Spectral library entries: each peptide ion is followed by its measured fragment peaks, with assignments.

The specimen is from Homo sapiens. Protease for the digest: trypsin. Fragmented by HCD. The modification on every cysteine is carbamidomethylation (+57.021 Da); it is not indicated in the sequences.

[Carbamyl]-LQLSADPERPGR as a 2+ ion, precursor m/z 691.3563
187.107; 1 / 205.185; 2 / 222.162; 2 / 226.154; 2 / 233.179; 2 / 242.149; 4 = int(QL) / 254.148; 1 / 276.209; 2 / 285.155; 13 = b2 / 288.154; 3 /
329.192; 7 = y3 / 346.262; 1 / 347.684; 1 = y6-NH3²⁺ / 356.197; 93 = y6²⁺ / 383.202; 1 = int(PER) / 387.186; 2 = int(LSAD) / 398.239; 6 = b3 / 404.707; 1 = y7-H2O²⁺ / 413.253; 3 / 424.271; 1 /
433.295; 1 / 438.204; 1 / 467.265; 2 = b4-H2O / 485.290; 6 = y4 / 512.246; 1 / 515.246; 3 / 538.295; 2 = b5-H2O / 540.383; 2 / 549.289; 2 = y10²⁺ / 555.287; 3 /
580.780; 1 / 584.327; 3 / 604.805; 1 = y11-NH3²⁺ / 613.317; 3 = y11²⁺ / 613.821; 3 = y11²⁺ isotope / 624.384; 1 / 628.323; 3 / 632.318; 1 / 641.360; 6 / 650.878; 2 /
651.369; 2 / 659.856; 6 / 661.405; 2 / 661.864; 5 / 668.422; 1 / 668.850; 4 / 669.360; 2 / 669.857; 35 / 671.337; 1 = b6 / 674.399; 2 /
675.359; 1 / 676.932; 3 / 677.430; 100 / 681.890; 2 / 682.371; 4 / 682.848; 29 = parent-NH3²⁺ / 694.363; 5 = y6-NH3 / 711.388; 28 = y6 / 714.426; 2 / 741.424; 7 /
809.394; 2 = y7-NH3 / 814.479; 3 / 826.418; 1 = y7 / 845.379; 2 / 880.432; 2 = y8-NH3 / 896.482; 2 / 897.477; 5 / 929.501; 2 / 930.501; 2 / 947.488; 3 /
948.490; 4 / 949.470; 2 / 967.451; 3 = y9-NH3 / 968.471; 2 / 969.541; 3 / 981.642; 1 / 984.481; 4 = y9 / 1028.571; 1 / 1029.540; 2 / 1035.534; 2 = b9-H2O /
1053.541; 4 = b9 / 1080.538; 3 = y10-NH3 / 1092.604; 1 / 1093.601; 4 / 1097.557; 2 = y10 / 1116.552; 2 / 1137.619; 6 / 1148.609; 1 / 1160.555; 3 / 1197.647; 2 /
1198.646; 2 / 1203.621; 2 / 1207.646; 6 / 1225.616; 1 = y11 / 1231.675; 2 / 1261.676; 1 / 1263.621; 4 / 1265.648; 3 / 1266.680; 1 / 1274.590; 5
Certainty: probable

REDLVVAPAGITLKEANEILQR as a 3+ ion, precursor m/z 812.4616
129.103; 52 / 143.118; 2 / 157.109; 2 = y1-H2O / 169.098; 4 = int(AP) / 175.120; 17 = y1 / 187.145; 5 = int(IT-CO) / 215.140; 3 = int(IT) / 226.120; 18 = int(PAG) / 240.135; 3 = int(APA) / 242.187; 11 = int(LK) /
254.151; 4 = int(GIT-H2O) / 272.162; 4 = int(GIT) / 286.152; 5 = b2 / 297.157; 4 = int(APAG) / 303.179; 9 = y2 / 311.209; 7 / 339.205; 5 = int(VAPA) / 343.236; 3 = int(TLK) / 356.705; 4 = b6²⁺ / 392.224; 11 = b7²⁺ /
401.180; 21 = b3 / 416.264; 12 = y3 / 422.242; 15 = y7²⁺ / 440.252; 6 = int(PAGIT) / 472.279; 2 = int(TLKE) / 476.269; 7 = b9²⁺ / 493.280; 5 / 504.780; 11 = b10²⁺ / 511.291; 2 / 514.264; 6 = b4 /
529.348; 14 = y4 / 542.296; 3 = y9-NH3²⁺ / 550.809; 27 = y9²⁺ / 561.323; 7 = b11²⁺ / 602.841; 11 = b12-H2O²⁺ / 607.351; 14 = y10²⁺ / 611.846; 23 = b12²⁺ / 613.333; 19 = b5 / 657.875; 21 = y11²⁺ / 681.433; 4 /
684.406; 3 = a6 / 712.403; 41 = b6 / 742.929; 6 = y13²⁺ / 755.446; 4 = a7 / 772.436; 26 = y6 / 783.441; 92 = b7 / 787.953; 5 = b15-H2O²⁺ / 793.775; 2 / 796.959; 22 = b15²⁺ / 801.121; 3 /
806.461; 19 = parent-H2O³⁺ / 806.793; 43 = parent-NH3³⁺ / 818.466; 3 = y15-NH3²⁺ / 826.974; 19 = y15²⁺ / 832.477; 10 = b16²⁺ / 843.474; 50 = y7 / 862.494; 8 = y16²⁺ / 889.501; 3 = b17²⁺ / 890.001; 4 = b17²⁺ isotope / 912.031; 3 = y17²⁺ /
923.538; 2 = a9 / 951.531; 15 = b9 / 954.020; 5 = b18²⁺ / 961.564; 2 = y18²⁺ / 972.516; 100 = y8 / 1008.552; 51 = b10 / 1018.105; 8 = y19²⁺ / 1067.609; 3 / 1083.584; 4 = y9-NH3 / 1093.643; 10 = a11 /
1100.612; 56 = y9 / 1121.638; 24 = b11 / 1131.638; 2 / 1140.640; 3 / 1178.658; 3 / 1194.685; 3 = a12 / 1204.674; 10 = b12-H2O / 1213.696; 21 = y10 / 1222.685; 18 = b12 / 1307.774; 6 = a13 /
1314.745; 22 = y11 / 1335.770; 16 = b13 / 1352.798; 2 / 1484.849; 3 = y13 / 1652.941; 3 = y15
Certainty: confident

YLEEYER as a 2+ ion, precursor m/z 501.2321
119.050; 4 / 136.076; 100 = immonium Y / 158.093; 1 = y1-NH3 / 175.119; 16 = y1 / 187.145; 1 / 204.138; 3 / 214.118; 1 / 215.139; 3 = int(LE-CO) / 241.082; 3 = int(EE-H2O) / 243.134; 1 = int(LE) /
249.160; 84 = a2 / 259.093; 1 = int(EE) / 265.119; 1 = int(EY-CO) / 269.125; 2 / 277.155; 9 = b2 / 287.136; 3 = y2-NH3 / 293.113; 5 = int(EY) / 304.162; 4 = y2 / 404.148; 3 / 432.187; 1 /
450.195; 2 = y3-NH3 / 467.225; 16 = y3 / 578.258; 4 = y4-H2O / 596.268; 24 = y4 / 707.301; 14 = y5-H2O / 725.311; 77 = y5 / 838.396; 16 = y6
Certainty: confident